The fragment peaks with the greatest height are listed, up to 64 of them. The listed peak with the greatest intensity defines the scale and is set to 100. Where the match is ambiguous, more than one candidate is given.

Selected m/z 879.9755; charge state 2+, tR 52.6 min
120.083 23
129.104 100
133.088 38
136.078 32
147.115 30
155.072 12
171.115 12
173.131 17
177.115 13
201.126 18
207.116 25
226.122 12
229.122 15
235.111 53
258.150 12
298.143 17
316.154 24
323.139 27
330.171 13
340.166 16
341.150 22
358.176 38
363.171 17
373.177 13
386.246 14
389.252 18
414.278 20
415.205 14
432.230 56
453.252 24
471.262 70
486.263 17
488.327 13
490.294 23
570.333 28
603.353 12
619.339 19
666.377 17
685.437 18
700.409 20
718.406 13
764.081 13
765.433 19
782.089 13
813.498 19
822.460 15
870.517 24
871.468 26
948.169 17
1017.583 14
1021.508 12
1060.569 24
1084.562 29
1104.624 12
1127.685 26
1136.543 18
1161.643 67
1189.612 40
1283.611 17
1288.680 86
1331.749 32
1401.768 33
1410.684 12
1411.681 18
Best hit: DNKIVENDIVETLEK
Probability correct: 99%
Other contenders: none found
Modified residues: none | Chemical formula: C75H127N19O29 | Theoretical neutral mass: 1757.9047 Da | Matched intensity: 39% | Bond coverage: 10 of 14 | Protein match: ATP-dependent 6-phosphofructokinase (pfkA, A0AAW9JY02) | Location: 288-302 | Precursor neutral mass: 1757.936 Da | Residues whose order the peaks leave open: N7-I9, T12-E14
Peak assignments: y_1-H2O 129.104; y_1 147.115; y_2-H2O 258.150; VET internal 330.171; b_3-H2O 340.166; b_3-NH3 341.150; b_3 358.176; b_4-H2O 453.252; b_4 471.262; y_4 490.294; b_5 570.333; y_5 619.339; y_6 718.406; y_13(2+) 765.433; y_14(2+) 822.460; y_9 1060.569; y_10 1189.612; y_11 1288.680; y_12 1401.768
Looks chimeric with: LDSIGIGSFGPIDVNKK (2+, m/z 880.49): b_2 229.122; b_3 316.154; b_5 486.263; y_4 488.327; y_5 603.353; y_7 813.498; y_8 870.517; y_9 1017.583; y_10 1104.624; y_11 1161.643; y_13 1331.749

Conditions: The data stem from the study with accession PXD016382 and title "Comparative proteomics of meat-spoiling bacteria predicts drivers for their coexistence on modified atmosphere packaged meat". Protease for the digest: trypsin. Mass spectrometer Q Exactive HF-X, fragmentation HCD.